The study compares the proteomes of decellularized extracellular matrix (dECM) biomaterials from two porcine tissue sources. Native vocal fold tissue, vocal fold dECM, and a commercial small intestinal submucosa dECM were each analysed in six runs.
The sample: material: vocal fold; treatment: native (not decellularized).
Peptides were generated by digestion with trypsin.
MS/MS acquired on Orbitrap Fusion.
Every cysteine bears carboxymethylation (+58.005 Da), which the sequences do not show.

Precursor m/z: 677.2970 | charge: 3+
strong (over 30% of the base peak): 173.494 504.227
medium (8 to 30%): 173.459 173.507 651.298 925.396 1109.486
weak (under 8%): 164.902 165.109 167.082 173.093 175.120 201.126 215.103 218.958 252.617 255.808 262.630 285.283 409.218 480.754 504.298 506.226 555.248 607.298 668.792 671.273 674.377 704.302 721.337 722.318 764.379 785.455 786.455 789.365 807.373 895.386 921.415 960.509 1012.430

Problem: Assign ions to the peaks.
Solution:
173.093,a_2
175.120,y_1
252.617,y_4^2
504.227,y_4
555.248,y_9^2
651.298,y_5
721.337,int PFTNFN
764.379,y_6
789.365,b_7-18
807.373,b_7
921.415,b_8
925.396,y_7
1012.430,y_8
1109.486,y_9

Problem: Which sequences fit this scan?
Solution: EAPFTNFNPSCLFPACR
Assignment confidence: 0.99

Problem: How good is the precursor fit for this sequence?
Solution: By calculation the m/z is 677.2976, which means an error of -0.9 ppm.

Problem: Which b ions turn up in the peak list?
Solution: b7 and b8.

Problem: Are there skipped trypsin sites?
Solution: None present.